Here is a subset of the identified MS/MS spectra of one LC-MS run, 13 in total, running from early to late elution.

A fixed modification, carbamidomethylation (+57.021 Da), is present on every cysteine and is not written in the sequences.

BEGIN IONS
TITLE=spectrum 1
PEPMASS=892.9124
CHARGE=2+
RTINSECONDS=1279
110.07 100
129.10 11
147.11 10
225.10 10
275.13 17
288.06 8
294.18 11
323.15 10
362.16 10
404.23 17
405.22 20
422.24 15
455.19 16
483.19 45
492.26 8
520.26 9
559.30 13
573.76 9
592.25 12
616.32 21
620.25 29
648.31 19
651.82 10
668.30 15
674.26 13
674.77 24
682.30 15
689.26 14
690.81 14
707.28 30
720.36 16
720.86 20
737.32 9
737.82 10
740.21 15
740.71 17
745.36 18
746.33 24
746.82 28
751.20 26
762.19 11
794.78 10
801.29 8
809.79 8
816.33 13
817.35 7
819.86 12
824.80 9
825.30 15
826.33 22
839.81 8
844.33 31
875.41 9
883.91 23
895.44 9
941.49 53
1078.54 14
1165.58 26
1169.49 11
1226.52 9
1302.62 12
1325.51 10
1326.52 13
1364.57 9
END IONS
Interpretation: [Acetyl]-STDHHSHPVEGHQFK
Match probability: 0.99
Fragment assignments: 147.11: y1; 294.18: y2; 422.24: y3; 559.30: y4; 616.32: y5; 745.36: y6; 941.49: y8; 1078.54: y9; 1165.58: y10; 1302.62: y11; 651.82: y11 2+; 720.36: y12 2+; 483.19: b4; 620.25: b5; 707.28: b6; 844.33: b7; 1169.49: b10; 1226.52: b11; 682.30: b12 2+; 746.33: b13 2+; 819.86: b14 2+; 129.10: y1-H2O; 404.23: y3-H2O; 405.22: y3-NH3; 689.26: b6-H2O; 826.33: b7-H2O; 737.32: b13-H2O 2+; 737.82: b13-NH3 2+; 455.19: a4; 592.25: a5; 883.91: parent-H2O 2+; 225.10: int HS; 275.13: int HH; 323.15: int GHQ; 362.16: int HHS; 520.26: int PVEGH; 648.31: int PVEGHQ; 110.07: immonium H; 720.86: y12 2+ iso1; 746.82: b13 2+ iso1

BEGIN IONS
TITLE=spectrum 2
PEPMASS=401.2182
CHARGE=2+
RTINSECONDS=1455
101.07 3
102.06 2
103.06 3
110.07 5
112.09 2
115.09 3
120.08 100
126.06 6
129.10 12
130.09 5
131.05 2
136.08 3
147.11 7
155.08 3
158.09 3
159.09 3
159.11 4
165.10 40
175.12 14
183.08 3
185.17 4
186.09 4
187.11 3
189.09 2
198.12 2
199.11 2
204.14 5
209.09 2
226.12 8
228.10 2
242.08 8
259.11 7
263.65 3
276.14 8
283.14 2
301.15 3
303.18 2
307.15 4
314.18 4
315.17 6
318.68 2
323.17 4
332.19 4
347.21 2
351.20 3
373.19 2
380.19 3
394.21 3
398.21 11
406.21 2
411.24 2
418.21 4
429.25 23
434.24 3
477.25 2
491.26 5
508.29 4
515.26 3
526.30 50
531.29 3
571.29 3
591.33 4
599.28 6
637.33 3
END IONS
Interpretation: FQPPQGK
Match probability: 0.99
Fragment assignments: 147.11: y1; 204.14: y2; 332.19: y3; 429.25: y4; 526.30: y5; 263.65: y5 2+; 276.14: b2; 373.19: b3; 129.10: y1-H2O; 130.09: y1-NH3; 187.11: y2-NH3; 314.18: y3-H2O; 315.17: y3-NH3; 411.24: y4-H2O; 637.33: y6-NH3; 259.11: b2-NH3; 198.12: int QP-CO; 226.12: int QP; 283.14: int PQG; 323.17: int QPP; 380.19: int PPQG; 101.07: immonium Q; 120.08: immonium F
Likely also present: SERPELGSATR, 3+, precursor 401.54. Ions: 175.12: y1; 347.21: y3; 434.24: y4; 491.26: y5; 599.28: b5

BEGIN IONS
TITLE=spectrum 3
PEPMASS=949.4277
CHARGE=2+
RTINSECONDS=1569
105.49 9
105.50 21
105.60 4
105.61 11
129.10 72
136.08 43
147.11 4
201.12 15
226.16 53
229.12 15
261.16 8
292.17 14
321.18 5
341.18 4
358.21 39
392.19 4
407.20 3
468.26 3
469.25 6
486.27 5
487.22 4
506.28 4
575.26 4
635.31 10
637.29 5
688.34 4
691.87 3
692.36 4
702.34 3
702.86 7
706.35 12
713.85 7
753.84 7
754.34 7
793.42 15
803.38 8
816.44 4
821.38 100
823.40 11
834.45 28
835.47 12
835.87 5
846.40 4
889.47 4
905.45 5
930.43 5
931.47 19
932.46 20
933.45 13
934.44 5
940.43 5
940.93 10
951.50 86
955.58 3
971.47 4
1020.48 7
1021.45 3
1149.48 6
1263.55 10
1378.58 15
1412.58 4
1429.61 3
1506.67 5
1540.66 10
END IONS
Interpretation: DLYKDGGESSGSSEQPKN
Match probability: 0.99
Fragment assignments: 261.16: y2; 358.21: y3; 486.27: y4; 702.34: y6; 846.40: y8; 1020.48: y10; 575.26: y11 2+; 1263.55: y13; 1378.58: y14; 1506.67: y15; 753.84: y15 2+; 229.12: b2; 392.19: b3; 635.31: b5; 1412.58: b14; 1540.66: b15; 341.18: y3-NH3; 468.26: y4-H2O; 469.25: y4-NH3; 201.12: a2; 940.43: parent-H2O 2+; 940.93: parent-NH3 2+; 407.20: int YKD; 136.08: immonium Y; 754.34: y15 2+ iso1

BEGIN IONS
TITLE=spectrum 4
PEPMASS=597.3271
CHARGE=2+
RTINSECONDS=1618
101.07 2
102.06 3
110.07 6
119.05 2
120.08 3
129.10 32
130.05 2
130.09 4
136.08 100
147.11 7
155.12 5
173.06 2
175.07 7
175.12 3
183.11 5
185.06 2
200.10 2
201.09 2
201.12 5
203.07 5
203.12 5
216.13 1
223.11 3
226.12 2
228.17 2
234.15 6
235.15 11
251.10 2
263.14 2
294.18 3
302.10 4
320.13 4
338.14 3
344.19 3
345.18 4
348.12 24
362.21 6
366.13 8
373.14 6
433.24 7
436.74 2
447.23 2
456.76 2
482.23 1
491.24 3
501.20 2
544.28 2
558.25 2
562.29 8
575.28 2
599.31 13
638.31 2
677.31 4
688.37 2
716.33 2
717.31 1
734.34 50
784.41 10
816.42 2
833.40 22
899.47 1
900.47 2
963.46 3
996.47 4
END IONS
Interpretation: [Gln->pyro-Glu]-QAVKPQQHFK
Match probability: 0.90
Fragment assignments: 147.11: y1; 294.18: y2; 784.41: y6; 456.76: y7 2+; 900.47: b8; 129.10: y1-H2O; 130.09: y1-NH3; 101.07: immonium Q; 110.07: immonium H; 120.08: immonium F
Likely also present: VMM[Oxidation]QIQEGNK, 2+, precursor 597.29. Ions: 447.23: y4; 575.28: y5; 688.37: y6; 816.42: y7; 963.46: y8

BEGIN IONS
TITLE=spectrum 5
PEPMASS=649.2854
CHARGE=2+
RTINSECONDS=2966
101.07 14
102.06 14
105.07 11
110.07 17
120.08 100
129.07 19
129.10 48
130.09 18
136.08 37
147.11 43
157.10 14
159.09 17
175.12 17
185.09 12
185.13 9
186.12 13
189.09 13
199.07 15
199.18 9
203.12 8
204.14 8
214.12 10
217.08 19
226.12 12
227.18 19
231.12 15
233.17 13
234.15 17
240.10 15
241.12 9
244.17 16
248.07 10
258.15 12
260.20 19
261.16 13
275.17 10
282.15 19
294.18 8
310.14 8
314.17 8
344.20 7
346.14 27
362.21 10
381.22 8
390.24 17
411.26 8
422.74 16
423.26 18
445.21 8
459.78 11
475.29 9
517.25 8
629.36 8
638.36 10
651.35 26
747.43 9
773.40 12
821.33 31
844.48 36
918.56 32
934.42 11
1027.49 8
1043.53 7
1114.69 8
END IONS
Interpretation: DTFLGDSGDDQK
Match probability: 0.90
Fragment assignments: 147.11: y1; 275.17: y2; 821.33: y8; 934.42: y9; 217.08: b2; 129.10: y1-H2O; 130.09: y1-NH3; 258.15: y2-NH3; 199.07: b2-H2O; 346.14: b3-H2O; 189.09: a2; 362.21: int TFL; 101.07: immonium Q; 120.08: immonium F

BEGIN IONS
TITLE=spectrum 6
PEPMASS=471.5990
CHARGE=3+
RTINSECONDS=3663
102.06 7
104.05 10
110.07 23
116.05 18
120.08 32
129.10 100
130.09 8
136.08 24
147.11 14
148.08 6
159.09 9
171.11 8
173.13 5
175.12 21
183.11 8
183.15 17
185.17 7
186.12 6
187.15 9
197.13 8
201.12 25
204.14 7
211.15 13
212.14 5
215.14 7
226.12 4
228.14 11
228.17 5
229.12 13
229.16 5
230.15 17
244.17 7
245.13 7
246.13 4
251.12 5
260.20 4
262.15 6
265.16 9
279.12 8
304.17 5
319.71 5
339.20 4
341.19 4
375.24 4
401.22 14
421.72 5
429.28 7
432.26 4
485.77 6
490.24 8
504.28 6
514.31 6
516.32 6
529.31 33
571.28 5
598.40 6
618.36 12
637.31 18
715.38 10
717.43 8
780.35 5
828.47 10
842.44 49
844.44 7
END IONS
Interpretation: IDITKPNDELVR
Match probability: 0.90
Fragment assignments: 175.12: y1; 516.32: y4; 842.44: y7; 421.72: y7 2+; 485.77: y8 2+; 229.12: b2; 201.12: a2; 102.06: immonium E

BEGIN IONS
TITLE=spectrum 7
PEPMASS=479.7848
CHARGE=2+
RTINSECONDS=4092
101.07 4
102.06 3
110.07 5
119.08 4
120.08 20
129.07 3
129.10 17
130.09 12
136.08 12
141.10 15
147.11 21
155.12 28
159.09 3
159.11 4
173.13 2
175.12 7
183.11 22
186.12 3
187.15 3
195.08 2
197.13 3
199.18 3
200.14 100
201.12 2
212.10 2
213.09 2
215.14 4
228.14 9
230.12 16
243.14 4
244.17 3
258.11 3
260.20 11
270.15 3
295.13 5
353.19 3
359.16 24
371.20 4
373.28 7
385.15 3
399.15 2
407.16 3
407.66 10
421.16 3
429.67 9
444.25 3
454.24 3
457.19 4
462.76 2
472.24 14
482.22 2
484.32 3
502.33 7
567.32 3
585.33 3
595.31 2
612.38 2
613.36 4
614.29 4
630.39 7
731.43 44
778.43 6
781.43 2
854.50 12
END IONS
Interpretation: NITQELLK
Match probability: 0.99
Fragment assignments: 147.11: y1; 260.20: y2; 373.28: y3; 502.33: y4; 630.39: y5; 731.43: y6; 228.14: b2; 129.10: y1-H2O; 130.09: y1-NH3; 612.38: y5-H2O; 613.36: y5-NH3; 200.14: a2; 187.15: int IT-CO; 197.13: int IT-H2O; 212.10: int TQ-H2O; 215.14: int IT; 230.12: int TQ; 243.14: int EL; 258.11: int QE; 353.19: int QEL-H2O; 359.16: int TQE; 371.20: int QEL; 472.24: int ITQE; 101.07: immonium Q; 102.06: immonium E

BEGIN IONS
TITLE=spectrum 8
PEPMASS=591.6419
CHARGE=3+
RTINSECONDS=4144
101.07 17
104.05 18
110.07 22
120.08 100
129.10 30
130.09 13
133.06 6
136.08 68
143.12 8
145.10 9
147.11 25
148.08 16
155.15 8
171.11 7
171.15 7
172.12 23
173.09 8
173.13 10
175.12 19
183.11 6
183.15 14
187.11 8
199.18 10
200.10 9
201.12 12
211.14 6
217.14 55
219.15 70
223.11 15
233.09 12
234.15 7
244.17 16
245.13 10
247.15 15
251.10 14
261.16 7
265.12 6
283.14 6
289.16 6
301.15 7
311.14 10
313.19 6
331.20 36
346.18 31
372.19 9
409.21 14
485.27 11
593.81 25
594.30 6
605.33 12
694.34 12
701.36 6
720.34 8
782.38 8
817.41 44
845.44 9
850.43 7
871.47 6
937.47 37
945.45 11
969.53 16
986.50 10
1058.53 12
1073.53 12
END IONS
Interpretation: MITAQAVLYSQHGEPK
Match probability: 0.99
Fragment assignments: 147.11: y1; 244.17: y2; 187.11: y3 2+; 782.38: y7; 945.45: y8; 1058.53: y9; 245.13: b2; 346.18: b3; 129.10: y1-H2O; 130.09: y1-NH3; 217.14: a2; 301.15: int TAQ; 372.19: int TAQA; 101.07: immonium Q; 104.05: immonium M; 110.07: immonium H; 136.08: immonium Y
Likely also present: FVSGVSFEPSK, 2+, precursor 592.31. Ions: 234.15: y2; 247.15: b2; 331.20: y3; 694.34: y6; 850.43: y8; 937.47: y9

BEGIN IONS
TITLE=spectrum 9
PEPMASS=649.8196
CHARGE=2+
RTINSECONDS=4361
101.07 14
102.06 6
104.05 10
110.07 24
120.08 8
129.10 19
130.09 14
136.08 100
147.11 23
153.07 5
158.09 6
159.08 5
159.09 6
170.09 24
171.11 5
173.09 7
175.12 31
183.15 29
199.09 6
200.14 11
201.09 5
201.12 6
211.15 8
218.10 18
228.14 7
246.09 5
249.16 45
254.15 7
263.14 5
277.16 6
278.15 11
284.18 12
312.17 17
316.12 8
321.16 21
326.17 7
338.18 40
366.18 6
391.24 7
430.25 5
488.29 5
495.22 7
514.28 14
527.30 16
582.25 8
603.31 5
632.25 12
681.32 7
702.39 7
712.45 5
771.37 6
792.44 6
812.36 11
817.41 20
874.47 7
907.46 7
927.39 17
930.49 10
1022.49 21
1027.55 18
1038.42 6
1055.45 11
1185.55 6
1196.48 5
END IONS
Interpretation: LYDDSSNLIMK
Match probability: 0.99
Fragment assignments: 147.11: y1; 278.15: y2; 391.24: y3; 792.44: y7; 907.46: y8; 1022.49: y9; 1185.55: y10; 277.16: b2; 129.10: y1-H2O; 130.09: y1-NH3; 249.16: a2; 104.05: immonium M; 136.08: immonium Y
Likely also present: NMQDMVEDYR, 2+, precursor 650.77. Ions: 175.12: y1; 246.09: b2; 338.18: y2; 582.25: y4; 681.32: y5; 812.36: y6; 927.39: y7; 1055.45: y8

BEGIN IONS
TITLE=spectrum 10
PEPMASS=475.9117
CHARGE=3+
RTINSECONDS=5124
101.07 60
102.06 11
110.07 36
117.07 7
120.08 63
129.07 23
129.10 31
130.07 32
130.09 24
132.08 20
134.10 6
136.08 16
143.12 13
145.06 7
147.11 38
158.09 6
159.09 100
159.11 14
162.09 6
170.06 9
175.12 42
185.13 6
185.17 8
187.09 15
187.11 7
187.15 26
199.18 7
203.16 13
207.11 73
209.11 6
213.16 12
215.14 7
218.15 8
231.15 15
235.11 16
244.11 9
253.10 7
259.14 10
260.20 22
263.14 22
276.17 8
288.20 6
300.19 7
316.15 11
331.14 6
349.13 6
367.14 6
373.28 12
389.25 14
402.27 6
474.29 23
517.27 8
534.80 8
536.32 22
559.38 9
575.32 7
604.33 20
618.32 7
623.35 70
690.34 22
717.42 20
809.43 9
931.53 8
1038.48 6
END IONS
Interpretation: GANDHGWESVLLK
Match probability: 0.99
Fragment assignments: 147.11: y1; 260.20: y2; 373.28: y3; 187.15: y3 2+; 559.38: y5; 931.53: y8; 534.80: y9 2+; 129.07: b2; 129.10: y1-H2O; 130.09: y1-NH3; 101.07: a2; 300.19: int SVL; 316.15: int ESV; 367.14: int NDH; 102.06: immonium E; 110.07: immonium H; 159.09: immonium W

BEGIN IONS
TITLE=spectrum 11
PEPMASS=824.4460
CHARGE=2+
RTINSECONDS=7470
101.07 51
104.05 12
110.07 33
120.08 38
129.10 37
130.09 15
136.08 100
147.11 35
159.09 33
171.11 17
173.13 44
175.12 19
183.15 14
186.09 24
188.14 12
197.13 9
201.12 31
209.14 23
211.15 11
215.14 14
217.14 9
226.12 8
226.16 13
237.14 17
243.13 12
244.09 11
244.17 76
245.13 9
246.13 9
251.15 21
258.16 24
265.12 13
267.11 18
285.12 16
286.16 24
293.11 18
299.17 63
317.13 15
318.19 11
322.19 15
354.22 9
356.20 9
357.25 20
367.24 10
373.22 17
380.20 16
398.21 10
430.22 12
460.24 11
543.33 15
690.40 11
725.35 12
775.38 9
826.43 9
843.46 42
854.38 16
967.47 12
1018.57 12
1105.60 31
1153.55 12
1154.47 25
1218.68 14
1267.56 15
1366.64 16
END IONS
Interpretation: LGQMLSFQDASILPK
Match probability: 0.99
Fragment assignments: 147.11: y1; 244.17: y2; 357.25: y3; 1018.57: y9; 1105.60: y10; 1218.68: y11; 171.11: b2; 299.17: b3; 430.22: b4; 129.10: y1-H2O; 130.09: y1-NH3; 226.16: y2-H2O; 317.13: int GQM; 101.07: immonium Q; 104.05: immonium M; 120.08: immonium F

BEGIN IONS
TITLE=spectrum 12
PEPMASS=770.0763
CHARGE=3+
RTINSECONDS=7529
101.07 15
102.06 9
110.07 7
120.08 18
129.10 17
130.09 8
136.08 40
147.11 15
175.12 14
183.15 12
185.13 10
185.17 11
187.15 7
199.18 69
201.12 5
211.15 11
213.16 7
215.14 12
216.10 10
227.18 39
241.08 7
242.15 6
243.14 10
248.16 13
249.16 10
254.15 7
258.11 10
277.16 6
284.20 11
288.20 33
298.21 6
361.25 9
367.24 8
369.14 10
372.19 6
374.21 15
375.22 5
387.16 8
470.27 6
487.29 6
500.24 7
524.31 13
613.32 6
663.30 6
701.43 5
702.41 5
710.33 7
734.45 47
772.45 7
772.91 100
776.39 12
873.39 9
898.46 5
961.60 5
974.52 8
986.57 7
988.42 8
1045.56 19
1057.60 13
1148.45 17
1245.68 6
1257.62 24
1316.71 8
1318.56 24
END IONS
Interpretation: LIEEQYLQESNNLPIYLTK
Match probability: 0.90
Fragment assignments: 147.11: y1; 248.16: y2; 361.25: y3; 524.31: y4; 734.45: y6; 227.18: b2; 613.32: b5; 776.39: b6; 129.10: y1-H2O; 130.09: y1-NH3; 199.18: a2; 369.14: int EEQ-H2O; 374.21: int PIY; 387.16: int EEQ; 487.29: int LPIY; 101.07: immonium Q; 102.06: immonium E; 136.08: immonium Y

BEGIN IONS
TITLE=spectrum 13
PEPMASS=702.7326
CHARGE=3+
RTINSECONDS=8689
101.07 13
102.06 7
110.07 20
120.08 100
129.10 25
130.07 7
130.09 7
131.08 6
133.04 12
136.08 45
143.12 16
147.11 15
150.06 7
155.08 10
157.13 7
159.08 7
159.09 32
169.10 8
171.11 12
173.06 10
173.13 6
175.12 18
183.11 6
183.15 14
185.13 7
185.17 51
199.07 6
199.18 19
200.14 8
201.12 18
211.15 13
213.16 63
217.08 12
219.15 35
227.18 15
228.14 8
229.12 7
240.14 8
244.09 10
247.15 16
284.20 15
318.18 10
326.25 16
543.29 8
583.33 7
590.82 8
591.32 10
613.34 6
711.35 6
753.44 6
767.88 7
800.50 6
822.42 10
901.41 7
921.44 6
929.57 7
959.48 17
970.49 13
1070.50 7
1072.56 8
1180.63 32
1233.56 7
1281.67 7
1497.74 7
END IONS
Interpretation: VLLLGISETPIEDLSHEIK
Match probability: 0.90
Fragment assignments: 147.11: y1; 613.34: y5; 970.49: y8; 1180.63: y10; 590.82: y10 2+; 1281.67: y11; 1497.74: y13; 213.16: b2; 326.25: b3; 129.10: y1-H2O; 130.09: y1-NH3; 185.17: a2; 284.20: int LLG; 102.06: immonium E; 110.07: immonium H

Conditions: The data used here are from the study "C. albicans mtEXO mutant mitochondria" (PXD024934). The sample was prepared from Candida albicans. Sample details: material: isolated mitochondria; extract: FASP trypsin digest. The protein sample was treated with trypsin for digestion. Data were collected with HCD fragmentation on LTQ Orbitrap Elite.